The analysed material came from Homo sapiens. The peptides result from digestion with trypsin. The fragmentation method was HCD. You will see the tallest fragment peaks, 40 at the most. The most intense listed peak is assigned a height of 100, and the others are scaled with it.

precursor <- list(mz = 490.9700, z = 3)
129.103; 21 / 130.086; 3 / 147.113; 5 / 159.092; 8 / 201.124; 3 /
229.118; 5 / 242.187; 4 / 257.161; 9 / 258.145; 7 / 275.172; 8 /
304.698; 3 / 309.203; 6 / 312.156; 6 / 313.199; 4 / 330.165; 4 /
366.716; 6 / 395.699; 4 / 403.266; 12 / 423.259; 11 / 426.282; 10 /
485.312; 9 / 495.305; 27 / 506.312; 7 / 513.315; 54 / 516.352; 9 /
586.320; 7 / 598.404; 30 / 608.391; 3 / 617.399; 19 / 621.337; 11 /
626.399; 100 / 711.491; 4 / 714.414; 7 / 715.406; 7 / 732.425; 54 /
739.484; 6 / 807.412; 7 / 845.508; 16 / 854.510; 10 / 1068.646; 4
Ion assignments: y1-H2O (129.103), y1-NH3 (130.086), y1 (147.113), int(LS) (201.124), int(ID) (229.118), int(LK) (242.187), b5++ (257.161), y2-NH3 (258.145), y2 (275.172), b6-H2O++ (304.698), y5++ (309.203), int(IDT-H2O) (312.156), b3 (313.199), int(IDT) (330.165), y6++ (366.716), y3 (403.266), y7++ (423.259), b4 (426.282), b5-H2O (495.305), b5 (513.315), y4 (516.352), a6 (598.404), b6-H2O (608.391), y5 (617.399), b6 (626.399), a7 (711.491), y6-H2O (714.414), y6-NH3 (715.406), y6 (732.425), b7 (739.484), y7 (845.508), b8 (854.510), b10 (1068.646)
Match: RGVLSLIDTLKQK
Probability correct: 99%
Other possibilities: -
PTMs: none
Theoretical neutral mass: 1469.8930 Da
Precursor error: -3.3 ppm
Intensity explained: 90%
Protein's organism: Homo sapiens
Residues whose order the peaks leave open: R1-V3